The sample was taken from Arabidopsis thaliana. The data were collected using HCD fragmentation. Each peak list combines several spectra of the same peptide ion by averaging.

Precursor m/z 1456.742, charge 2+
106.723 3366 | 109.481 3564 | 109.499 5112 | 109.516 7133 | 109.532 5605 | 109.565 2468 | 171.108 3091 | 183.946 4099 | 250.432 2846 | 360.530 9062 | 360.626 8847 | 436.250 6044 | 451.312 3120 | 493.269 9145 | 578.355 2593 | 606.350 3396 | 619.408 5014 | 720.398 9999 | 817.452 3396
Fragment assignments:
  451.312 y1 +K(itraq8)
  619.408 y3 +PA
  436.250 b1 +(itraq8)-M
  493.269 b2 +G
  606.350 b3 +I
  720.398 b4 +N
  817.452 b5 +P
  578.355 a3
  171.108 int(GI)
Top hit: (itraq8)-MGINPIMMSAGELESGNAGEPAK(itraq8)
Reliability: 90%
Calculated monoisotopic mass: 2911.4703 Da; Species: Arabidopsis thaliana